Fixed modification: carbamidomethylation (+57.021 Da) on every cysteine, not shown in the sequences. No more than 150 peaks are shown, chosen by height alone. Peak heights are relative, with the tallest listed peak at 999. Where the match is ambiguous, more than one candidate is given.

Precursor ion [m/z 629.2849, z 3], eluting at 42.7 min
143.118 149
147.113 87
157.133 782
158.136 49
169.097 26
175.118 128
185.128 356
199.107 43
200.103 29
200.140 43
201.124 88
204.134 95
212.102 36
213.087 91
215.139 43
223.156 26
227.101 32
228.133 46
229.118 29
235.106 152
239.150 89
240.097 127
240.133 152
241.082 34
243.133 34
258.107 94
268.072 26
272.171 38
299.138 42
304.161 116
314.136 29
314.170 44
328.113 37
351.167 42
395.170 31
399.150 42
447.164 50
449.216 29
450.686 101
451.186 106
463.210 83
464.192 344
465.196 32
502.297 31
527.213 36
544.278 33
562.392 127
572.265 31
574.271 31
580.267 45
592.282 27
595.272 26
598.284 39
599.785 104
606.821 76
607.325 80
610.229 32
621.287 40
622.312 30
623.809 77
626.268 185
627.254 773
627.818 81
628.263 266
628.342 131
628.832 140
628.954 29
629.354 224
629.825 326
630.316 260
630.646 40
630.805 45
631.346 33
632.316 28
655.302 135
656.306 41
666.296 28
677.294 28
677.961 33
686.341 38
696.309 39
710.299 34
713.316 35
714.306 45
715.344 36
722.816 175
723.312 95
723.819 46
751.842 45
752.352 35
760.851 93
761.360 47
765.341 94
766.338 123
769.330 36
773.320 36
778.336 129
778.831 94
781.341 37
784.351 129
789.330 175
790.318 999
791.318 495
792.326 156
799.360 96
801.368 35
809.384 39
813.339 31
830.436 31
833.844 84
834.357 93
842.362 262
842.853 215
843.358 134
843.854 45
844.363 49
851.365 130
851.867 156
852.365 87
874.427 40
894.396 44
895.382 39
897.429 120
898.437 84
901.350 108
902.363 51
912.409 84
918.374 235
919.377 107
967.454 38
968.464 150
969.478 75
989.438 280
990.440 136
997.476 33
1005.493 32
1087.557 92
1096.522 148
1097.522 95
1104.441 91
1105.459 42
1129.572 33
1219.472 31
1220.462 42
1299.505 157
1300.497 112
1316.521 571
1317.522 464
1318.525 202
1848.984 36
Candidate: ALEQKPDDAQYYCQ[+0.9840]R
Match confidence: secure
Alternative assignments: n/a
Monoisotopic mass: 1884.8312 Da; Error: +0.9 ppm; Protein: Protein SGT1 homolog (SUGT1, Q9Y2Z0); Organism: Homo sapiens; Residues the ladder does not order: A1-L2
Peak labels: a2 (157.13) | a2 iso1 (158.14) | y1 (175.12) | b2 (185.13) | AQ internal (200.10) | PD internal (213.09) | LE-CO internal (215.14) | EQ-H2O internal (240.10) | LE internal (243.13) | EQ internal (258.11) | y2 (304.16) | b3 (314.17) | PDD internal (328.11) | PDDA internal (399.15) | y3-NH3 (447.16) | b8²⁺ (449.22) | y3 (464.19) | y3 iso1 (465.20) | PDDAQ internal (527.21) | b11-H2O²⁺ (621.29) | y4 (627.25) | y11²⁺ (722.82) | y11²⁺ iso1 (723.31) | y11²⁺ iso2 (723.82) | y5 (790.32) | y5 iso1 (791.32) | y5 iso2 (792.33) | y13-H2O²⁺ (842.36) | y13-NH3²⁺ (842.85) | y13-NH3²⁺ iso1 (843.36) | y13-NH3²⁺ iso2 (843.85) | y13-NH3²⁺ iso3 (844.36) | y13²⁺ (851.37) | y13²⁺ iso1 (851.87) | y13²⁺ iso2 (852.37) | b8 (897.43) | b8 iso1 (898.44) | y6-NH3 (901.35) | y6 (918.37) | y6 iso1 (919.38) | b9 (968.46) | b10 (1096.52) | b10 iso1 (1097.52) | y8 (1104.44) | y9 (1219.47) | y10 (1316.52) | y10 iso1 (1317.52) | y10 iso2 (1318.53)

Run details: Derived from Homo sapiens. Conditions of this sample: strain: NB4; material: cells; medium: RPMI-1640; method: label-free nanoLC-MS/MS, Q Exactive, Top10 HCD. The protein sample was treated with trypsin for digestion. For these spectra the fragmentation method was HCD.